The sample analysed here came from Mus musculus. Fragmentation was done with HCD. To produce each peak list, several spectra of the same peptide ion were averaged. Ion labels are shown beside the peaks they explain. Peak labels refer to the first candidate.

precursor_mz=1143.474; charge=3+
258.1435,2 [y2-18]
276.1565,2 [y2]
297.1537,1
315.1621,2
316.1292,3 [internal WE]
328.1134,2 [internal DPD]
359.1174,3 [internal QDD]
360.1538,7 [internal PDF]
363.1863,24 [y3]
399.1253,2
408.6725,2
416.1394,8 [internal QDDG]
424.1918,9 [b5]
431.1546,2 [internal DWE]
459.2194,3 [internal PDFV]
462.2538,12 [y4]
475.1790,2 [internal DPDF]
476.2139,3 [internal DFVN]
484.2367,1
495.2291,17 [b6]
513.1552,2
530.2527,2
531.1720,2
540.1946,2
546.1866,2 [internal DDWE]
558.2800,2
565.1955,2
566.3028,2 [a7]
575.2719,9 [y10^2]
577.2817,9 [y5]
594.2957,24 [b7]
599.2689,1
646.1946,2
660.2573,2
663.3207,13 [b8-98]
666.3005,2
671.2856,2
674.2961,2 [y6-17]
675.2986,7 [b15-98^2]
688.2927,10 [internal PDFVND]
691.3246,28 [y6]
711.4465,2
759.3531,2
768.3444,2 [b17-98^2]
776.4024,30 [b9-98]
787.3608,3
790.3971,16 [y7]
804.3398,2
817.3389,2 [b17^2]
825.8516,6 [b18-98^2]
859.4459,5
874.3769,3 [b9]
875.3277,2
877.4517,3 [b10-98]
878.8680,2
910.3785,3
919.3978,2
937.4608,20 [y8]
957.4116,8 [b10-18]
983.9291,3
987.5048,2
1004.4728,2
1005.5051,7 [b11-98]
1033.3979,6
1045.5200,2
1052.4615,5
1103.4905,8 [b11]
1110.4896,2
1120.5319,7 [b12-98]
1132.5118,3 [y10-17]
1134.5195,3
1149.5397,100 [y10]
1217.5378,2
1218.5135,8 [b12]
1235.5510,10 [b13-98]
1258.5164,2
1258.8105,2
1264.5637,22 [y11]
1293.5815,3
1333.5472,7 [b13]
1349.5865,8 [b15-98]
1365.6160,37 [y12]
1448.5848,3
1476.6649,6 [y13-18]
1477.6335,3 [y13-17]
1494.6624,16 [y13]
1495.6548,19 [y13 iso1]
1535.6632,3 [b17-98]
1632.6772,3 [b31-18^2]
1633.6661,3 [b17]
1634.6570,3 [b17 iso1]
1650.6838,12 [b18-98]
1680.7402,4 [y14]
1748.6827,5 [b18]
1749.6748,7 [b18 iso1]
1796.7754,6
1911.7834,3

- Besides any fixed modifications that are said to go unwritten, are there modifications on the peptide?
  Yes, this peptide has phosphorylation on S8.

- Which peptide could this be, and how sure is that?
  ASAGHAVS(+79.97)ITQDDGGADDWETDPDFVNDVSEK, probability 0.99